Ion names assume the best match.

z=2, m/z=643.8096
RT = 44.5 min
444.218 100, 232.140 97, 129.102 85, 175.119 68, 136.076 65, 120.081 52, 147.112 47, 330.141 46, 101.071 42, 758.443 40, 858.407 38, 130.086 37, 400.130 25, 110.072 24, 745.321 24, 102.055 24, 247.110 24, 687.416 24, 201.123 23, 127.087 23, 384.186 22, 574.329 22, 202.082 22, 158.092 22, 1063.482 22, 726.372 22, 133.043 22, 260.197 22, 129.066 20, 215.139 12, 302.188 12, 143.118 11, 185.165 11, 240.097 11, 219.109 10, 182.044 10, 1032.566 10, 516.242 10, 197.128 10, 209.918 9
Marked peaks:
101.071,imm. Q
158.092,y1-NH3
175.119,y1
202.082,b2
232.140,y2
330.141,b3
444.218,y4
745.321,y6
858.407,y7
Candidates:
1. SNQVIWDPDGR, 99%
Matched intensity: 38%
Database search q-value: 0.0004
Protein match: Translation initiation factor beta propellor-like domain-containing protein (PTTT1_LOCUS53454, A0A8J9X8R0)
Organism: Phaeodactylum tricornutum
Measured neutral mass: 1285.605 Da

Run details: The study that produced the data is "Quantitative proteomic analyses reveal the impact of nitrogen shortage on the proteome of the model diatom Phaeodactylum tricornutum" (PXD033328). Taxonomy: Phaeodactylum tricornutum. Conditions of this sample: strain: Pt1 CCMP2561; material: cells; time: 7 days. Proteolytic enzyme: trypsin. Instrument: Q Exactive HF, HCD.